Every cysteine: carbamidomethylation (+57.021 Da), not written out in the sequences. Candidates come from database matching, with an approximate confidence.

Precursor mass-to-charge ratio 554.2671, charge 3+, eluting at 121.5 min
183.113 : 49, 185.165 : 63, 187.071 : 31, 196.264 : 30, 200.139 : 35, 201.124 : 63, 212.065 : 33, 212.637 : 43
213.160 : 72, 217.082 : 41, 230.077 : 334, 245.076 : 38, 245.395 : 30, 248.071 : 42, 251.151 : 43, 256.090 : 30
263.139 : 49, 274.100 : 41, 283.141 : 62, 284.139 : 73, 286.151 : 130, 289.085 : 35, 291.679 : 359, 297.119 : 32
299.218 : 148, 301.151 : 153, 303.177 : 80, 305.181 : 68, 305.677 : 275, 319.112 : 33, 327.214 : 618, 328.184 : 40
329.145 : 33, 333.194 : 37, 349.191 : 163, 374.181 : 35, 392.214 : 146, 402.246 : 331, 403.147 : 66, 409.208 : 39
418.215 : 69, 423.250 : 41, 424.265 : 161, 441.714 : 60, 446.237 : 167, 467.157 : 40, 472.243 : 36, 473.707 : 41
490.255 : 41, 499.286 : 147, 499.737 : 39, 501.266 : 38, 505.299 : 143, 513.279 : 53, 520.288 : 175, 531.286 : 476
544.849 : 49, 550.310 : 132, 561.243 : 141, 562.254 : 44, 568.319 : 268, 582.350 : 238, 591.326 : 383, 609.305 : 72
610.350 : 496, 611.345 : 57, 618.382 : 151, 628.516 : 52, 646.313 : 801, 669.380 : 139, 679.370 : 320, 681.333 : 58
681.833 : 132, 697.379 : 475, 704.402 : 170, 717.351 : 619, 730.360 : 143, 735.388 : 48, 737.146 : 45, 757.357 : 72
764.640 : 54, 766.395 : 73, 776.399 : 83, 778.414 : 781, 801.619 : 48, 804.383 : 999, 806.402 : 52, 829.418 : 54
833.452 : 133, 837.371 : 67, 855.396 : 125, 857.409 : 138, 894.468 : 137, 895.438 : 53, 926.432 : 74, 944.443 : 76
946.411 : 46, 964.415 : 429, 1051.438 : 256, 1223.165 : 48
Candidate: RGLPWSCSADEVQR
Confidence: secure
Other contenders: none
Modifications: only the fixed ones
Calculated monoisotopic mass: 1659.7787 Da
Precursor error: +0.4 ppm
Bonds covered: 10 of 13
Protein match: Heterogeneous nuclear ribonucleoprotein H (HNRNPH1, P31943)
Location: 16-29
Organism: Homo sapiens
Fragment assignments: 303.177 y2; 402.246 y3; 531.286 y4; 646.313 y5; 717.351 y6; 804.383 y7; 964.415 y8; 1051.438 y9; 327.214 b3; 424.265 b4; 212.637 b4++; 610.350 b5; 305.677 b5++; 697.379 b6; 349.191 b6++; 857.409 b7; 944.443 b8; 286.151 y2-NH3; 513.279 y4-H2O; 946.411 y8-H2O; 473.707 y8-H2O++; 679.370 b6-H2O; 926.432 b8-H2O; 299.218 a3; 582.350 a5; 669.380 a6; 829.418 a7; 187.071 internal AD; 217.082 internal DE-CO; 245.076 internal DE; 248.071 internal SC; 284.139 internal PW; 403.147 internal SADE

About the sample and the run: Sample source (organism): Homo sapiens. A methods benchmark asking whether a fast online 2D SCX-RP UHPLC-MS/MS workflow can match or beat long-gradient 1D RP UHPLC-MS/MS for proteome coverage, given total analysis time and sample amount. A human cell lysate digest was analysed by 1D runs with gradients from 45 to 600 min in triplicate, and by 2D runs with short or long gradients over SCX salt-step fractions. The sample: material: cell lysate tryptic digest; method: 1D RP UHPLC-MS/MS, 600 min gradient. MS/MS fragmentation: HCD.